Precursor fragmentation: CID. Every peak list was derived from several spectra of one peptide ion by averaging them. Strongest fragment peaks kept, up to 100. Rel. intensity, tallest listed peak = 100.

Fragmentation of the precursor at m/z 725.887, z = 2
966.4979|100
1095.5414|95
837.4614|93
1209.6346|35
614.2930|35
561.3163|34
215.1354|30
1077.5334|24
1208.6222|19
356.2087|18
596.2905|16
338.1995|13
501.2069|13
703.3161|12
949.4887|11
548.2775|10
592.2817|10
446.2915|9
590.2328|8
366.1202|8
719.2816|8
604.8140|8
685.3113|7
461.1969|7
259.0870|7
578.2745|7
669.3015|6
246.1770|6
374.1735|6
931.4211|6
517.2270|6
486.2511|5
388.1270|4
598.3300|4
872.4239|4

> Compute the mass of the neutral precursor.
The value is 1449.759 Da, the product of (m/z − 1.00728) and 2.

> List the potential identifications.
1) ELLEEIYDSIVK (confidence 99%)

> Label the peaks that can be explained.
215.1354 a2
246.1770 y2
259.0870 EE internal
338.1995 b3-H2O
356.2087 b3
366.1202 YDS internal
446.2915 y4
548.2775 y9 2+
561.3163 y5
604.8140 y10 2+
614.2930 b5
837.4614 y7
872.4239 b7-H2O
966.4979 y8
1077.5334 y9-H2O
1095.5414 y9
1208.6222 y10